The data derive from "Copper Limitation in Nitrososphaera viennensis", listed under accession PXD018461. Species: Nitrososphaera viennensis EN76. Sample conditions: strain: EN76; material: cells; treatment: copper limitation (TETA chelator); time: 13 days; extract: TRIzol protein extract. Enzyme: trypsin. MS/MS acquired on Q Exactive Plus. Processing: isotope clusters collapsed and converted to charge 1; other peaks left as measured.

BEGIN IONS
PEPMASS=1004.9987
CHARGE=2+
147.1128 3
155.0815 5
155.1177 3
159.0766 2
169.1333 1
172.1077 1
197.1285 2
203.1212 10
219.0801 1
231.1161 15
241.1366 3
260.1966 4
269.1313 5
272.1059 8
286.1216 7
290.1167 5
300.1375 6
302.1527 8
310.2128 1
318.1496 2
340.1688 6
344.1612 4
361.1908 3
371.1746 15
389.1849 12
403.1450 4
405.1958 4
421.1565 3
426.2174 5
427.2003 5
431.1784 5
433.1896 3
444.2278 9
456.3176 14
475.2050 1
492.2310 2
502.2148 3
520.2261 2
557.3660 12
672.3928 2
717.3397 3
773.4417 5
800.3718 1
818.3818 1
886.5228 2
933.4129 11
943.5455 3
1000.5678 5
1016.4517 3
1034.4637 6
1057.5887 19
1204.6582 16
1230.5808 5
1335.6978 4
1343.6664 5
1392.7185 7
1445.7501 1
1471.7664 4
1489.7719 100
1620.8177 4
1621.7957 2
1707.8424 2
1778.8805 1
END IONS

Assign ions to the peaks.
1489.77 y(15), 1057.59 y(11), 1204.66 y(12), 371.17 b(4)-H2O, 231.12 b(2), 456.32 y(4), 557.37 y(5), 389.18 b(4), 203.12 a(2), 272.11 int MAS-H2O, 302.15 b(3), 1392.72 y(14), 286.12 int MPG, 1000.57 y(10), 773.44 y(7), 290.12 int MAS, 155.08 int PG, 260.20 y(2), 1471.77 y(15)-H2O, 1620.82 y(16), 1335.70 y(13), 502.21 b(5)-H2O, 147.11 y(1), 433.19 int PGMF, 943.55 y(9), 421.16 int MASM, 361.19 a(4), 520.23 b(5), 672.39 y(6), 492.23 a(5), 1707.84 y(17), 886.52 y(8), 159.08 int AS, 197.13 int PV, 1778.88 y(18), 219.08 int SM, 169.13 int PV-CO, 310.21 int PVI

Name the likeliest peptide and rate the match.
1. VMASMPGMFGGGLTDTPVIK | 99%

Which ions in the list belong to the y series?
y1, y2, y4, y5, y6, y7, y8, y9, y10, y11, y12, y13, y14, y15, y16, y17 and y18.

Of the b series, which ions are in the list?
b2, b3, b4 and b5.

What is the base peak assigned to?
Peak m/z 1489.7719 -> y(15): the last 15 residues (PGMFGGGLTDTPVIK), charge 1+.